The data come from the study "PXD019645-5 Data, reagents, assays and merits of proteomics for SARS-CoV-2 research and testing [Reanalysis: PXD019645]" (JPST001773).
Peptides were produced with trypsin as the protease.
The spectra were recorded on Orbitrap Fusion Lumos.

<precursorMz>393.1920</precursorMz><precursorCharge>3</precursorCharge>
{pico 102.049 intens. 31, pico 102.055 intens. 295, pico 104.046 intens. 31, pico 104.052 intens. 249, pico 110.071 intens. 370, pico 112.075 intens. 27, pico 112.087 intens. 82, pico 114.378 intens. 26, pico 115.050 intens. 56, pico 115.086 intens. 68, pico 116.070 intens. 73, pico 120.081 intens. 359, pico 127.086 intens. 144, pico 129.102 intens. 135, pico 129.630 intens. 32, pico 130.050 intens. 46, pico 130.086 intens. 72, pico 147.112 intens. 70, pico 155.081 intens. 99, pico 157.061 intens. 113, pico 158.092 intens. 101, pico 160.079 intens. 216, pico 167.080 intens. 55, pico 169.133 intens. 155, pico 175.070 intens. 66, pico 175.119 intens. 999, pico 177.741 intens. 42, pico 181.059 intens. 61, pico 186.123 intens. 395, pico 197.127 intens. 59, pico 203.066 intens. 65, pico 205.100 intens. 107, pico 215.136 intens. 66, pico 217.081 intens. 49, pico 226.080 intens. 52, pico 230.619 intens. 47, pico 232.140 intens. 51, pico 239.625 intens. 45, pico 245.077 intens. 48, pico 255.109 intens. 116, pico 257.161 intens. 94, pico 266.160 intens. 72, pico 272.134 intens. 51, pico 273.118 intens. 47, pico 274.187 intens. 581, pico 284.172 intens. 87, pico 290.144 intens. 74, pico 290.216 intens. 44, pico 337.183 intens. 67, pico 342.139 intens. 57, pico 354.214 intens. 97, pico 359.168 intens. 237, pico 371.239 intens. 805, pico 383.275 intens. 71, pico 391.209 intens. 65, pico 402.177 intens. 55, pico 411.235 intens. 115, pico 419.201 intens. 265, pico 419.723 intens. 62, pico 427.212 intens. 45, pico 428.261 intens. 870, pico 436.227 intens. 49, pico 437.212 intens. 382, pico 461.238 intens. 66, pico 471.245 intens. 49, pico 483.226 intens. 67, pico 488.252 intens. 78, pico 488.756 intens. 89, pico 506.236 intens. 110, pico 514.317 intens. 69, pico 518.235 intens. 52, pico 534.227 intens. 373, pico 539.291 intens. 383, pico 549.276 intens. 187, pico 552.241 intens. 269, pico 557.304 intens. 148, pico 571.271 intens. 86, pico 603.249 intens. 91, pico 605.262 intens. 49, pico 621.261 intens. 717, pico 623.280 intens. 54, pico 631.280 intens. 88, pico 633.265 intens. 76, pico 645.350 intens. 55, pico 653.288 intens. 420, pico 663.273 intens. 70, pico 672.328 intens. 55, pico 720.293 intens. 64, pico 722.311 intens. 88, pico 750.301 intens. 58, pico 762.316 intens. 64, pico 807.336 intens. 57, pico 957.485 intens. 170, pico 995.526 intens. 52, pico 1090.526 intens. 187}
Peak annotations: 175.119: y1 +R; 274.187: y2 +V; 371.239: y3 +P; 186.123: y3^2+; 428.261: y4 +G; 557.304: y5 +E; 672.328: y6 +D; 488.252: y8^2+ +RF; 1090.526: y9 +D; 203.066: b2 +SD; 359.168: b3 +R; 506.236: b4 +F; 621.261: b5 +D; 750.301: b6 +E; 158.092: y1-NH3; 257.161: y2-NH3; 354.214: y3-NH3; 411.235: y4-NH3; 539.291: y5-H2O; 957.485: y8-H2O; 342.139: b3-NH3; 603.249: b5-H2O; 175.070: a2; 722.311: a6; 127.086: internal-GP-CO; 155.081: internal-GP; 169.133: internal-PV-CO; 197.127: internal-PV; 217.081: internal-DE-CO; 245.077: internal-DE; 272.134: internal-DR; 419.201: internal-DRF; 534.227: internal-DRFD; 102.055: immonium E; 112.087: immonium R-NH3; 120.081: immonium F; 488.756: y8^2+ isotope
Sequences that fit:
#1 SDRFDEGPVR | 0.99
Molecular formula: C49H76N16O18
Error: +1.5 ppm
Matched intensity: 62%
Cleavages seen: 9 of 9
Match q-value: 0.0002
Precursor neutral mass: 1176.554 Da